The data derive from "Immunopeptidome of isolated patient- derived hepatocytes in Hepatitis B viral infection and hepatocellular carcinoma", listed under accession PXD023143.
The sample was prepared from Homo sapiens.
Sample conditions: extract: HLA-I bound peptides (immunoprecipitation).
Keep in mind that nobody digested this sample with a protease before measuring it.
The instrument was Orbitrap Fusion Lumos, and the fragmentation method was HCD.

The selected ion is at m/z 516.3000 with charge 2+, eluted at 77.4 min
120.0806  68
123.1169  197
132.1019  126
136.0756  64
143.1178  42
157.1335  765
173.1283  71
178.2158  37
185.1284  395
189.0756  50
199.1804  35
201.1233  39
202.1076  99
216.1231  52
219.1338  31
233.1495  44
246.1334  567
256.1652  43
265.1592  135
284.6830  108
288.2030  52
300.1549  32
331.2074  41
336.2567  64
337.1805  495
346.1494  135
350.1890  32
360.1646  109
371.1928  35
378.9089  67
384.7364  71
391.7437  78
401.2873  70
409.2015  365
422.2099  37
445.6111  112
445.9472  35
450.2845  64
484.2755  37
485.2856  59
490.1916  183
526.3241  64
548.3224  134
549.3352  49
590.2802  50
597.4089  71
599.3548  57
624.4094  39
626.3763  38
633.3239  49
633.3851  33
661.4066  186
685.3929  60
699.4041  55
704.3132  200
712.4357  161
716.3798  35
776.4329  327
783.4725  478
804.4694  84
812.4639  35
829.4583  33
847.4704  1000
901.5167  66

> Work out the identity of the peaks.
132.1019: y1 +L
288.2030: y2 +R
401.2873: y3 +L
548.3224: y4 +M[Oxidation]
661.4066: y5 +L
331.2074: y5++
776.4329: y6 +D
847.4704: y7 +A
185.1284: b2 +AL
256.1652: b3 +A
371.1928: b4 +D
484.2755: b5 +L
597.4089: y5-CH4SO
712.4357: y6-CH4SO
783.4725: y7-CH4SO
829.4583: y7-H2O
157.1335: a2
300.1549: int. LAD

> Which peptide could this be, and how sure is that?
ALADLM[Oxidation]LRL
Posterior probability: 99%

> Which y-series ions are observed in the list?
y1, y2, y3, y4, y5, y6 and y7.

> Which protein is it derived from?
Harmonin-binding protein USHBP1 (USHBP1, Q8N6Y0), residues 492 to 500.